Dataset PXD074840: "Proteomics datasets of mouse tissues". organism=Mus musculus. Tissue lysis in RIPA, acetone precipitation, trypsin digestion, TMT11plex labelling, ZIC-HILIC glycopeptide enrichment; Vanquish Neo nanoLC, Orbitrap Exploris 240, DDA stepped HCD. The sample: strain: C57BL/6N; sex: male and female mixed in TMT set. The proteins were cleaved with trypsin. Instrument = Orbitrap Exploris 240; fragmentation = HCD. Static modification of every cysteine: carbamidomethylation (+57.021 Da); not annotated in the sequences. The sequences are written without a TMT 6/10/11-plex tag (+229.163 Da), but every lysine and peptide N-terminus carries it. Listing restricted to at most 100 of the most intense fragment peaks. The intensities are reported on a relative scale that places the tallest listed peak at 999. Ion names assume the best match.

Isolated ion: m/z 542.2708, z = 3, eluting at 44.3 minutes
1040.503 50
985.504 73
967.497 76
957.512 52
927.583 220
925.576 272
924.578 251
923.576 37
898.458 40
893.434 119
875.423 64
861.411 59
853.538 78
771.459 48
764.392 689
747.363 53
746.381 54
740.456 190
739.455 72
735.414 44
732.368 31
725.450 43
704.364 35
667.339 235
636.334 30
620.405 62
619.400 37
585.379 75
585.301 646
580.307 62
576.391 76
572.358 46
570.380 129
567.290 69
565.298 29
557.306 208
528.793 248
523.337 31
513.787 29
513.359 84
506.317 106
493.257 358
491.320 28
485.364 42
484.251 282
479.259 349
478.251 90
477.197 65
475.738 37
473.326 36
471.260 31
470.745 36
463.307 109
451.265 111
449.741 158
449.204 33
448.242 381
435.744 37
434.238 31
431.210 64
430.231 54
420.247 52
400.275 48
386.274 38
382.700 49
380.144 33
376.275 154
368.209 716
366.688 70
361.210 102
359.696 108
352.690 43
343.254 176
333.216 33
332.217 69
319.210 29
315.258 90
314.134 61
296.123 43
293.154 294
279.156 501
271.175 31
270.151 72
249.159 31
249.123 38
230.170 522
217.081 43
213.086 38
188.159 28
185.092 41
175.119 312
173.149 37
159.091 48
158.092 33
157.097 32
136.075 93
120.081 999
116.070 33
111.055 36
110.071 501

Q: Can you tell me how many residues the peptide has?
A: It contains 11 residues.

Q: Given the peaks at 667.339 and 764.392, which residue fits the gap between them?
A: That is a gap of 97.053, so it matches proline (P) (residue mass 97.053).

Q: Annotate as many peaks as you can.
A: 175.119 y(1) +R; 451.265 y(3) +YI; 580.307 y(4) +E; 667.339 y(5) +S; 764.392 y(6) +P; 382.700 y(6)(2+); 893.434 y(7) +E; 1040.503 y(8) +F; 361.210 b(1) +M; 448.242 b(2) +S; 585.301 b(3) +H; 293.154 b(3)(2+); 732.368 b(4) +F; 366.688 b(4)(2+); 861.411 b(5) +E; 431.210 b(5)(2+); 158.092 y(1)-NH3; 271.175 y(2)-NH3; 434.238 y(3)-NH3; 746.381 y(6)-H2O; 747.363 y(6)-NH3; 875.423 y(7)-H2O; 430.231 b(2)-H2O; 567.290 b(3)-H2O; 333.216 a(1); 420.247 a(2); 557.306 a(3); 157.097 int. PS-CO; 185.092 int. PS; 217.081 int. SE; 296.123 int. EPS-H2O; 314.134 int. EPS; 380.144 int. SEY; 477.197 int. PSEY; 110.071 H immonium; 120.081 F immonium; 136.075 Y immonium; 230.170 cleaved tag

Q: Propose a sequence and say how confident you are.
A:
1. MSHFEPSEYIR - secure

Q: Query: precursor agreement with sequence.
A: Computed m/z 542.2712, giving -0.8 ppm error.

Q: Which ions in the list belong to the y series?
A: y1, y3, y4, y5, y6, y7 and y8.

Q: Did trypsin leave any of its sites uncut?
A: None present.